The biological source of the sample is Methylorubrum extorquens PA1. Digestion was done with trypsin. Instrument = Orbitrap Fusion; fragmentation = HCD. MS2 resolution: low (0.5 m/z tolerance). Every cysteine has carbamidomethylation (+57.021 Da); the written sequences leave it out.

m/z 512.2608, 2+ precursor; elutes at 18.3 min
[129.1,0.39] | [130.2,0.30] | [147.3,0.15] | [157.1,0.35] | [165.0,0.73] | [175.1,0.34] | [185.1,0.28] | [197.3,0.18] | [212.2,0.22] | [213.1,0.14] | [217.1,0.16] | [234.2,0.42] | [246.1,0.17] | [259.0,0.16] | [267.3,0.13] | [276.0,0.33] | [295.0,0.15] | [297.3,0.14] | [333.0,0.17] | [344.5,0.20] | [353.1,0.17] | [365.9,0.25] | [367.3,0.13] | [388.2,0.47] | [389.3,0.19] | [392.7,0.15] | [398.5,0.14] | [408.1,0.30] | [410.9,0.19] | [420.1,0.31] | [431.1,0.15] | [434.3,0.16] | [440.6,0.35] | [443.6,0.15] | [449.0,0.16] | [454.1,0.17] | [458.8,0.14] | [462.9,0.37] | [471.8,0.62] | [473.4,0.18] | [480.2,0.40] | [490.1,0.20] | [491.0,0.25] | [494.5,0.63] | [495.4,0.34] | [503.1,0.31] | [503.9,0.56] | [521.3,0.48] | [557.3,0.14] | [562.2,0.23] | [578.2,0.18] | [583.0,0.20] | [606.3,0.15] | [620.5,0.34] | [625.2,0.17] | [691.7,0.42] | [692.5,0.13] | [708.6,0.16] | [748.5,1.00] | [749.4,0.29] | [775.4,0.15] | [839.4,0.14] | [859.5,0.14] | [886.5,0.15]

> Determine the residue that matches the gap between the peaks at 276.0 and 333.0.
The difference is 57.0, which corresponds to glycine (G), residue mass 57.0.

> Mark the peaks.
ion	m/z
y1 +K	147.3
y2 +S	234.2
y4 +SL	434.3
y5 +S	521.3
y6 +V	620.5
y7 +A	691.7
y8 +G	748.5
b2 +M(ox)Q	276.0
b3 +G	333.0
y1-H2O	129.1
y2-NH3	217.1
b2-NH3	259.0
b9-H2O or y9-NH3	859.5
y8 isotope	749.4

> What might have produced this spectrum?
M(ox)QGAVSSLSK, probability 0.99